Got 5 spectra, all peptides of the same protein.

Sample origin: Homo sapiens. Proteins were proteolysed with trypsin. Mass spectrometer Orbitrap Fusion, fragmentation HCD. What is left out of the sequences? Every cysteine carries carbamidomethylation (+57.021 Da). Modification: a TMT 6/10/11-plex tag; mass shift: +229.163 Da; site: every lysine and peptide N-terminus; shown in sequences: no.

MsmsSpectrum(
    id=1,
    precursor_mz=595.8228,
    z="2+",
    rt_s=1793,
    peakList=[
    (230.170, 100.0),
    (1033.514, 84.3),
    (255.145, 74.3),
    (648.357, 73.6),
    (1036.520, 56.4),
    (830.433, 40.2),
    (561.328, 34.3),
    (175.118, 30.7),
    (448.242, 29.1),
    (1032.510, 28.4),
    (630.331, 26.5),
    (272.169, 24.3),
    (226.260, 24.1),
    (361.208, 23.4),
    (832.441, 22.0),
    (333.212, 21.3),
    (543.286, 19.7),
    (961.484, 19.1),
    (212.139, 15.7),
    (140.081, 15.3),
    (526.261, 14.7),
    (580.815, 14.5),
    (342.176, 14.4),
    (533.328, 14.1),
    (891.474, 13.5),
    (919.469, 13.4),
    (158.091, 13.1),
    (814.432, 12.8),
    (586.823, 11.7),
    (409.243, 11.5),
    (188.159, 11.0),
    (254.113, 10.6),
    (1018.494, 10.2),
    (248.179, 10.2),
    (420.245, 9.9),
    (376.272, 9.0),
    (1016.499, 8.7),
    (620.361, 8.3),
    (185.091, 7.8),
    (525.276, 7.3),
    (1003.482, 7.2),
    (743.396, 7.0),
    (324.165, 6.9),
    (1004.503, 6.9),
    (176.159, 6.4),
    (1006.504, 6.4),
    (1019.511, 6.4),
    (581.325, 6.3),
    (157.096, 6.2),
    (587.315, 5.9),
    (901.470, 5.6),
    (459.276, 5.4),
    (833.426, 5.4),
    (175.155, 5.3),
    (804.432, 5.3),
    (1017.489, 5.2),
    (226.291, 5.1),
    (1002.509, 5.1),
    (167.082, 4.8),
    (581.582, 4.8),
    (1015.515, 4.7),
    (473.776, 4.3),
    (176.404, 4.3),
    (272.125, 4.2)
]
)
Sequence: MSLSPSSPR
Estimated confidence: confident
Annotation: [(175.12, "y1"), (272.17, "y2"), (543.29, "y5"), (743.40, "y7"), (830.43, "y8"), (361.21, "b1"), (448.24, "b2"), (561.33, "b3"), (648.36, "b4"), (832.44, "b6"), (919.47, "b7"), (158.09, "y1-17"), (255.15, "y2-17"), (342.18, "y3-17"), (525.28, "y5-18"), (526.26, "y5-17"), (814.43, "b6-18"), (901.47, "b7-18"), (333.21, "a1"), (420.25, "a2"), (533.33, "a3"), (620.36, "a4"), (891.47, "a7"), (586.82, "p-18^2+"), (587.32, "p-17^2+"), (157.10, "SP-28 internal"), (167.08, "SP-18 internal"), (185.09, "SP internal"), (254.11, "SPS-18 internal"), (272.13, "SPS internal"), (230.17, "intact tag")]

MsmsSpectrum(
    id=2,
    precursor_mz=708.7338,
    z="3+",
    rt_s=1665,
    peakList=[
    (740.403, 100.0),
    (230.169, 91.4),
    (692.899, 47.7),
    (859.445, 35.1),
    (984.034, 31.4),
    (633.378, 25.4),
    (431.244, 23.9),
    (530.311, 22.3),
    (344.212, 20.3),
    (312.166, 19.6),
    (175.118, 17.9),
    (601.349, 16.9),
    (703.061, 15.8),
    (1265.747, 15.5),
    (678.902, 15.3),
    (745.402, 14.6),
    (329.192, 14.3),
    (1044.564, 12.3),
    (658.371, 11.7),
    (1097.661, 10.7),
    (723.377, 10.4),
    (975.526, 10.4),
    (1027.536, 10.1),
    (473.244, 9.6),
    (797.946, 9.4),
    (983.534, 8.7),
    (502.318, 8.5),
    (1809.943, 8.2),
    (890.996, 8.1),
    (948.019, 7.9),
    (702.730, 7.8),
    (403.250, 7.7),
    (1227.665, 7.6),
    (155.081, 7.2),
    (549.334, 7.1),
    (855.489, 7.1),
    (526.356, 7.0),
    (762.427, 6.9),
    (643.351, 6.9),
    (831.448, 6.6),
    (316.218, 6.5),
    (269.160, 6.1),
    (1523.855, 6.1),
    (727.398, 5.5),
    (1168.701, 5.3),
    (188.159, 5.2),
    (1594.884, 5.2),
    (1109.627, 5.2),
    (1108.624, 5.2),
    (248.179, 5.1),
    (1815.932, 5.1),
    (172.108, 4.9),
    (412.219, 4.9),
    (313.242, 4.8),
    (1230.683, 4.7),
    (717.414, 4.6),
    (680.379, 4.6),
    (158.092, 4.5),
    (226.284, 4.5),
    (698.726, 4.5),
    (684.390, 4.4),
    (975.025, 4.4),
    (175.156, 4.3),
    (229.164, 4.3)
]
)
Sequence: NSVAGSNPAKPGLGSPGR
Estimated confidence: confident
Annotation: [(175.12, "y1"), (329.19, "y3"), (473.24, "y5"), (643.35, "y7"), (740.40, "y8"), (1097.66, "y9"), (549.33, "y9^2+"), (1168.70, "y10"), (1265.75, "y11"), (633.38, "y11^2+"), (1523.86, "y14"), (762.43, "y14^2+"), (1594.88, "y15"), (797.95, "y15^2+"), (891.00, "y17^2+"), (344.21, "b1"), (431.24, "b2"), (530.31, "b3"), (601.35, "b4"), (658.37, "b5"), (745.40, "b6"), (859.45, "b7"), (1027.54, "b9"), (692.90, "b10^2+"), (158.09, "y1-17"), (312.17, "y3-17"), (723.38, "y8-17"), (727.40, "b6-18"), (684.39, "b10-17^2+"), (316.22, "a1"), (403.25, "a2"), (502.32, "a3"), (831.45, "a7"), (702.73, "p-18^3+"), (703.06, "p-17^3+"), (155.08, "PG internal"), (412.22, "PGLGS internal"), (526.36, "PAK internal"), (230.17, "intact tag")]

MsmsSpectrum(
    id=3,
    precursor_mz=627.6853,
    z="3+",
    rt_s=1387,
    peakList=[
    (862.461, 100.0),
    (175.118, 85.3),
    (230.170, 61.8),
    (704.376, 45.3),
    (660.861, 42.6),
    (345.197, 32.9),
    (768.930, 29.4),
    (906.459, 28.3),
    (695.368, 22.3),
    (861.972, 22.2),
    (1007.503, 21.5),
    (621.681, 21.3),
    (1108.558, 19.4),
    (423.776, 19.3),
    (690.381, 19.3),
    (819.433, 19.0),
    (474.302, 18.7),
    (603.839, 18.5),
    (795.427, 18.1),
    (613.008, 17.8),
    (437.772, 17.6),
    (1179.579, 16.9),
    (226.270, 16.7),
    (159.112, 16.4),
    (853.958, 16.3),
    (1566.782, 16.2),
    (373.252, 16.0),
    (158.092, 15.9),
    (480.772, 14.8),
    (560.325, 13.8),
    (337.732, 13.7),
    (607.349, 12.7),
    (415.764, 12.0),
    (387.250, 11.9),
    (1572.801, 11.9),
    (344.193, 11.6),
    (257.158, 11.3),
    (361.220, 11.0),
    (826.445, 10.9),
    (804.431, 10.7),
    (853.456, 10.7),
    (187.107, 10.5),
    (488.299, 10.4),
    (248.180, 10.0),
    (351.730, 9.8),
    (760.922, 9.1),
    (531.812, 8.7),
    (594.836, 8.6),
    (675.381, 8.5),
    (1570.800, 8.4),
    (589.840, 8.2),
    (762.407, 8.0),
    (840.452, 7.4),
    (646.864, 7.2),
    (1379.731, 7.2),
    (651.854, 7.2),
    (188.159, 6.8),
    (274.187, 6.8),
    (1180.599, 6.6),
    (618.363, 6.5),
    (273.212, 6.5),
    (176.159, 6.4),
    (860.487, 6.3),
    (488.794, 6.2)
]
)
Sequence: DKATTSGSNSISVR
Estimated confidence: confident
Annotation: [(175.12, "y1"), (274.19, "y2"), (361.22, "y3"), (474.30, "y4"), (675.38, "y6"), (762.41, "y7"), (819.43, "y8"), (906.46, "y9"), (1007.50, "y10"), (1108.56, "y11"), (1179.58, "y12"), (768.93, "y13^2+"), (345.20, "b1"), (351.73, "b2^2+"), (387.25, "b3^2+"), (437.77, "b4^2+"), (488.30, "b5^2+"), (531.81, "b6^2+"), (560.33, "b7^2+"), (603.84, "b8^2+"), (660.86, "b9^2+"), (704.38, "b10^2+"), (760.92, "b11^2+"), (804.43, "b12^2+"), (853.96, "b13^2+"), (158.09, "y1-17"), (257.16, "y2-17"), (344.19, "y3-17"), (594.84, "b8-18^2+"), (651.85, "b9-18^2+"), (695.37, "b10-18^2+"), (795.43, "b12-18^2+"), (621.68, "p-18^3+"), (159.11, "SV-28 internal"), (187.11, "SV internal"), (230.17, "intact tag")]

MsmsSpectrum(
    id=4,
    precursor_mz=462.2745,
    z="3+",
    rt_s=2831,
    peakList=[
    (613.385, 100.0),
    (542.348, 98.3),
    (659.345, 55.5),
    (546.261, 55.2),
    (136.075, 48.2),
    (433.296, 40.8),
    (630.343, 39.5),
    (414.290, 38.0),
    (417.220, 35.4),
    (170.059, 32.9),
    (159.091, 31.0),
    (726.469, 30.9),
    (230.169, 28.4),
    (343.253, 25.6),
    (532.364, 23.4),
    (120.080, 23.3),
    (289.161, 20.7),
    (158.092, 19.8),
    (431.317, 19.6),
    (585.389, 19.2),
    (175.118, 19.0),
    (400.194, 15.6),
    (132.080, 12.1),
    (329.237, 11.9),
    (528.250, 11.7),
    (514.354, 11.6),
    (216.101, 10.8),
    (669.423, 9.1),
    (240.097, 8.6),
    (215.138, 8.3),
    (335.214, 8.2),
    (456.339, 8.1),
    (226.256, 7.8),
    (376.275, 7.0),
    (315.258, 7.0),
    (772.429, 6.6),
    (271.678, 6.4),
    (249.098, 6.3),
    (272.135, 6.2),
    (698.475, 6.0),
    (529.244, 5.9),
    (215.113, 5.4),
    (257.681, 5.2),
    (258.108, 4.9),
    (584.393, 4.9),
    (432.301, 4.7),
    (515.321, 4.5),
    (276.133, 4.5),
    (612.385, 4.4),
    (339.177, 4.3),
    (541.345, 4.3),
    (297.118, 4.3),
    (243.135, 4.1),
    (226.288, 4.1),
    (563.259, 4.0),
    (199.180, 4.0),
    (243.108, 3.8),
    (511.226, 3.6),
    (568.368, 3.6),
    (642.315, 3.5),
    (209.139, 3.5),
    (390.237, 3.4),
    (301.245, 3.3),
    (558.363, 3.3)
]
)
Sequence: LAQALLEQGGR
Estimated confidence: confident
Annotation: [(175.12, "y1"), (289.16, "y3"), (417.22, "y4"), (546.26, "y5"), (659.35, "y6"), (772.43, "y7"), (343.25, "b1"), (414.29, "b2"), (542.35, "b3"), (613.39, "b4"), (726.47, "b5"), (158.09, "y1-17"), (215.11, "y2-17"), (272.14, "y3-17"), (400.19, "y4-17"), (528.25, "y5-18"), (642.32, "y6-17"), (315.26, "a1"), (514.35, "a3"), (585.39, "a4"), (698.48, "a5"), (215.14, "LE-28 internal"), (240.10, "EQ-18 internal"), (243.11, "QGG internal"), (243.14, "LE internal"), (258.11, "EQ internal"), (230.17, "intact tag")]

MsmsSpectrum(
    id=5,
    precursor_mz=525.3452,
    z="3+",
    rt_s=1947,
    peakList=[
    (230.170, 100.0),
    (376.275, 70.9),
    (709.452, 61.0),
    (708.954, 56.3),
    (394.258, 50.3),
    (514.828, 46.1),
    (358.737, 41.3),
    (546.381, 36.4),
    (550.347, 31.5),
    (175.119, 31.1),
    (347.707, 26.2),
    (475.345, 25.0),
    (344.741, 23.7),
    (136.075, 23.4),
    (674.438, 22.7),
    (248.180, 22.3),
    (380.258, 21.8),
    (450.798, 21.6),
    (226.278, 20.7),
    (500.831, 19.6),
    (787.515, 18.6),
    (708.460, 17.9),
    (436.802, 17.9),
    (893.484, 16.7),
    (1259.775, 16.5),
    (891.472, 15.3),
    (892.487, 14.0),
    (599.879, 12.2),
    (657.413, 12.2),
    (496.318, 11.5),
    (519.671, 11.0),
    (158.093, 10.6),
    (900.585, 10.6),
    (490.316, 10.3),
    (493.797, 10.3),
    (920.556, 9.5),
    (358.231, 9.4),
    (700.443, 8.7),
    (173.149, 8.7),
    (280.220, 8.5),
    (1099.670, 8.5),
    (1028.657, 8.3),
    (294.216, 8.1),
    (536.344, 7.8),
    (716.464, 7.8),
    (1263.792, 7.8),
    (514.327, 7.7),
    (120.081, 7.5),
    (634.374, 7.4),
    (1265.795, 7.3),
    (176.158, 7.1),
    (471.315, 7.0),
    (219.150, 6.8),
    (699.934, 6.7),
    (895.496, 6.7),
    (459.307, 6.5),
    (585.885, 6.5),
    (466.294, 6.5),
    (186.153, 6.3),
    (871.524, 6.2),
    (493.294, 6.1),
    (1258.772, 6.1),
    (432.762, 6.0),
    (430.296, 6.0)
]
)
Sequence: KEALQAVK
Estimated confidence: confident
Annotation: [(376.28, "y1"), (475.35, "y2"), (546.38, "y3"), (674.44, "y4"), (294.22, "b1^2+"), (716.46, "b2"), (358.74, "b2^2+"), (787.52, "b3"), (394.26, "b3^2+"), (900.59, "b4"), (450.80, "b4^2+"), (1028.66, "b5"), (514.83, "b5^2+"), (1099.67, "b6"), (550.35, "b6^2+"), (599.88, "b7^2+"), (657.41, "y4-17"), (519.67, "p-17^3+"), (230.17, "intact tag")]

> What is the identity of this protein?
Ankyrin repeat and LEM domain-containing protein 2 (ANKLE2, Q86XL3).

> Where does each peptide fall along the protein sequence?
LAQALLEQGGR (106-116), KEALQAVK (223-230), DKATTSGSNSISVR (625-638), MSLSPSSPR (801-809), NSVAGSNPAKPGLGSPGR (900-917).

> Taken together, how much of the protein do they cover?
6% of the sequence (60 out of 938 residues).